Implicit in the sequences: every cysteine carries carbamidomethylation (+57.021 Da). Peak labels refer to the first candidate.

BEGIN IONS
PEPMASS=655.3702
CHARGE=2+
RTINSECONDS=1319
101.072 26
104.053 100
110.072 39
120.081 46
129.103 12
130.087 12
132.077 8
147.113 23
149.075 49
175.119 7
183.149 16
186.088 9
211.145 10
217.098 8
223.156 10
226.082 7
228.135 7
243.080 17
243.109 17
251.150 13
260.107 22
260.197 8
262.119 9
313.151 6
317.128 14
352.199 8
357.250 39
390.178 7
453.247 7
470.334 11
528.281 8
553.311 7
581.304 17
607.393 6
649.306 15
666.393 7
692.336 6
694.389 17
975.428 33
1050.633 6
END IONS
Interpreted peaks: 104.053 is Imm-M, 357.250 is y3, 110.072 is Imm-H, 101.072 is Imm-Q, 147.113 is y1, 260.107 is b2, 243.080 is b2-NH3, 183.149 is internal-LP-CO, 317.128 is b3, 251.150 is internal-IH, 129.103 is y1-H2O, 130.087 is y1-NH3, 470.334 is y4, 211.145 is internal-LP, 223.156 is internal-IH-CO, 186.088 is internal-QG, 260.197 is y2, 352.199 is internal-TIH, 453.247 is internal-TTIH, 1050.633 is y10, 607.393 is y5
Peptide candidates:
1) MQGATTIHLPLK, probability 99%
Elemental formula: C58H100N16O16S
Calculated mass: 1308.7224 Da
Mass error: +2.6 ppm
Intensity explained: 59%
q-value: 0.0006
Observed mass: 1308.726 Da
Order not fixed by the main ion series: M1-Q2, A4-I7

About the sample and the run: The digest was prepared with trypsin. Note that the instrument was Q Exactive.